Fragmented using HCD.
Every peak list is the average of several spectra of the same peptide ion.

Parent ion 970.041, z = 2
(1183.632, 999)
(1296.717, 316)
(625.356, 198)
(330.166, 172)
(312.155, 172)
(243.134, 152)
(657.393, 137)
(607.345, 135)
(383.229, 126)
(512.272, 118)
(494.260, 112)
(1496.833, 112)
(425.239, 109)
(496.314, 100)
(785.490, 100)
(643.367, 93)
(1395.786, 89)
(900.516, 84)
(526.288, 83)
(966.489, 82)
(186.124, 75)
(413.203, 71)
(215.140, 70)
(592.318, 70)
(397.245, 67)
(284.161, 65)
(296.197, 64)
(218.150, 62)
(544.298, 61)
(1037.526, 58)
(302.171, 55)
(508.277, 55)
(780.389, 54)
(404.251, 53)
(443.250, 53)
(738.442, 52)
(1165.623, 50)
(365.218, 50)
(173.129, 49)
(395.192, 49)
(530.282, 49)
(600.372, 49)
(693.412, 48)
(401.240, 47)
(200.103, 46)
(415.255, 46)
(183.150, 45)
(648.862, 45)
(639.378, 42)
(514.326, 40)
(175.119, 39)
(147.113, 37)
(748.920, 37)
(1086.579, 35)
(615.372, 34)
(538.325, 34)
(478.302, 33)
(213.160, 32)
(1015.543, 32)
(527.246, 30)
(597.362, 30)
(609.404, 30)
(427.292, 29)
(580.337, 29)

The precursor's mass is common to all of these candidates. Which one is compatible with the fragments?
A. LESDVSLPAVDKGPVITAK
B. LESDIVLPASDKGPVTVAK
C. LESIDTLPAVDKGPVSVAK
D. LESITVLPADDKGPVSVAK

Pick D, LESITVLPADDKGPVSVAK. b and y ion matches: 6 for A, 4 for B, 12 for C and 22 for D.

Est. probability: 99%
Fragment assignments:
ion	m/z
y1 +K	147.113
y2 +A	218.150
y4 +SV	404.251
y6 +PV	600.372
y7 +G	657.393
y8 +K	785.490
y9 +D	900.516
y10 +D	1015.543
y10²⁺	508.277
y11 +A	1086.579
y12 +P	1183.632
y12²⁺	592.318
y13 +L	1296.717
y13²⁺	648.862
y14 +V	1395.786
y15 +T	1496.833
y15²⁺	748.920
b2 +LE	243.134
b3 +S	330.166
b4 +I	443.250
b5 +T	544.298
b6 +V	643.367
y7-H2O	639.378
y12-H2O	1165.623
b3-H2O	312.155
b4-H2O	425.239
b5-H2O	526.288
b6-H2O	625.356
b7-H2O	738.442
a2	215.140
a3	302.171
a4	415.255
a6	615.372
internal KG	186.124
internal VL	213.160
internal PVS	284.161
internal PVSV	383.229
internal SITV	401.240
internal ITVL	427.292
internal PADDK	527.246